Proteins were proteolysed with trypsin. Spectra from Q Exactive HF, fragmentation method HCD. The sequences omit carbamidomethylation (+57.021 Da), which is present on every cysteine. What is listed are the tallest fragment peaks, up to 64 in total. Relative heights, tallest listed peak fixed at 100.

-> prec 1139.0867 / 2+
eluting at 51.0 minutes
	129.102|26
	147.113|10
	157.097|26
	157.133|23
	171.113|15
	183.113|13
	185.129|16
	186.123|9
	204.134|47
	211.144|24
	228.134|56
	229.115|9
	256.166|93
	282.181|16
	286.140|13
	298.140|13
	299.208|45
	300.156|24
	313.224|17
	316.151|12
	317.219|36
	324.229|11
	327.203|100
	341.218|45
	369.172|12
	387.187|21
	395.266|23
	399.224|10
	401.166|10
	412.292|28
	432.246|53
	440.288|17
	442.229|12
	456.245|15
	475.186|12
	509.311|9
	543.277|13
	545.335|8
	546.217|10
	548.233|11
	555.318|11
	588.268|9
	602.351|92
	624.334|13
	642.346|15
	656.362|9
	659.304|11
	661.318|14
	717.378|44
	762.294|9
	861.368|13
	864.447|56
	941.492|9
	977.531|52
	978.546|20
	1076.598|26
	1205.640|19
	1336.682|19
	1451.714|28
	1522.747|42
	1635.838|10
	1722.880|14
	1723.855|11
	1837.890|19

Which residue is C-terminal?
Lysine (K).

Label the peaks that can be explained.
129.10 -> a2, 147.11 -> y1, 157.10 -> b2, 157.13 -> internal AI-CO, 171.11 -> internal VA, 185.13 -> internal AI, 186.12 -> y2-H2O, 204.13 -> y2, 228.13 -> internal GVA, 256.17 -> b3, 286.14 -> internal DGI, 298.14 -> internal IDS-H2O, 299.21 -> y3-H2O, 300.16 -> internal AID, 316.15 -> internal IDS, 317.22 -> y3, 327.20 -> b4, 341.22 -> internal GVAI, 387.19 -> internal AIDS, 399.22 -> internal VAID, 401.17 -> internal DGID, 412.29 -> a5, 432.25 -> y4, 440.29 -> b5, 475.19 -> internal DMEV, 545.34 -> y5, 555.32 -> b6, 602.35 -> y6, 624.33 -> b7-H2O, 642.35 -> b7, 717.38 -> y7, 864.45 -> y8, 941.49 -> b10, 977.53 -> y9, 1076.60 -> y10, 1205.64 -> y11, 1336.68 -> y12, 1451.71 -> y13, 1522.75 -> y14, 1635.84 -> y15, 1837.89 -> y17

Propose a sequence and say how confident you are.
VGVAIDSLADMEVLFDGIDLGK
Certainty: 99%

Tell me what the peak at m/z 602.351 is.
The ion y6 gives the peak at m/z 602.351; it corresponds to the last 6 residues (GIDLGK), charge 1+.

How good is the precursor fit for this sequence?
The m/z should be 1139.0878 in theory, so the error is -0.9 ppm.